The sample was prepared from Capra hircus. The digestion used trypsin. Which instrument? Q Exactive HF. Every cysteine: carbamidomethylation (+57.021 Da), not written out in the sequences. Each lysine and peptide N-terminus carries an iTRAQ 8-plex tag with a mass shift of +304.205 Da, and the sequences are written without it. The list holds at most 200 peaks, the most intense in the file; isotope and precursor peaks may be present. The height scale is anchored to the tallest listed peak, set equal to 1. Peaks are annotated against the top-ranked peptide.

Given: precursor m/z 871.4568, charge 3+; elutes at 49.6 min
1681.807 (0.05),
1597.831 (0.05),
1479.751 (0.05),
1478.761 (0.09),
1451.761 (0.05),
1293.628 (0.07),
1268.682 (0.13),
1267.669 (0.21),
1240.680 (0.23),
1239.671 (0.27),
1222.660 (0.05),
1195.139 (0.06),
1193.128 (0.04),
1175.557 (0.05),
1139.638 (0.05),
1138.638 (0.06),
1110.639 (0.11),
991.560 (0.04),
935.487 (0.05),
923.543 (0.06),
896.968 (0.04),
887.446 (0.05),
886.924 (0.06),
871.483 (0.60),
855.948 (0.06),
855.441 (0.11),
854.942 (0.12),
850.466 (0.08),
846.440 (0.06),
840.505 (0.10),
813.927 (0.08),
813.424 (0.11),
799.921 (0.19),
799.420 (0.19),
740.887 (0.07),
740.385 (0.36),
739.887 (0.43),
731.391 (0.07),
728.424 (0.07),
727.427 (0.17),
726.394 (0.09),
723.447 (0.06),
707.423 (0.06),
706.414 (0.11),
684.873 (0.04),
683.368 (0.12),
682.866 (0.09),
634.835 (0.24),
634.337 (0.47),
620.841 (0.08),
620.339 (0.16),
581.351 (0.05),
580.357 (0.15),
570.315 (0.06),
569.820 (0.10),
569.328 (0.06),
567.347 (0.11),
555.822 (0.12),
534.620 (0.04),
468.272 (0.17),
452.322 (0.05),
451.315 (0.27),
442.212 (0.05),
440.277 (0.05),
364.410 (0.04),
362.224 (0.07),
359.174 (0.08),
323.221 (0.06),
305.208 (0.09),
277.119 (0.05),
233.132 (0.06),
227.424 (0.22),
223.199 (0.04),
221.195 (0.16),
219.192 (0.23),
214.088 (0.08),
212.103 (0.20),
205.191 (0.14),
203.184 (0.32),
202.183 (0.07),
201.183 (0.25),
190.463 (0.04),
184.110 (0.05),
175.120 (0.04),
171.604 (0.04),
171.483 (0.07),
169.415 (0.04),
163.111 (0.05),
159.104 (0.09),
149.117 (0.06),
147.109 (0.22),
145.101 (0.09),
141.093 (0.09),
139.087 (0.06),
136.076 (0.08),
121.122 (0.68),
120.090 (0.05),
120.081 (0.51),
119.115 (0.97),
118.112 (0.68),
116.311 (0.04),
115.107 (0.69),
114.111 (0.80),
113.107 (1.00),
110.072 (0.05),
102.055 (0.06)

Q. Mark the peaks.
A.
y1 451.315
y2 580.357
y3 727.427
y4 840.505
b1 468.272
b2 567.347
b3 723.447
b3^2 362.224
b7 991.560
b8 1138.638
b8^2 569.820
b9 1267.669
b9^2 634.337
b10^2 682.866
b11 1478.761
b11^2 739.887
b12^2 813.424
b13^2 886.924
y5-CH4SO 923.543
b3-NH3 706.414
a1 440.277
a8 1110.639
a9 1239.671
int PGG 212.103
imm E 102.055
imm Y 136.076
reporter ion 113.107
reporter ion 114.111
reporter ion 115.107
reporter ion 118.112
reporter ion 119.115
reporter ion 121.122
y1 iso1 452.322
b9^2 iso1 634.835
b10^2 iso1 683.368
b3-NH3 iso1 707.423
y3 iso1 728.424
b11^2 iso1 740.385
b11^2 iso2 740.887
b12^2 iso1 813.927
b8 iso1 1139.638
a9 iso1 1240.680
b9 iso1 1268.682

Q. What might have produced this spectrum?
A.
* YVRPGGGFEPNFM(ox)LFEK - confident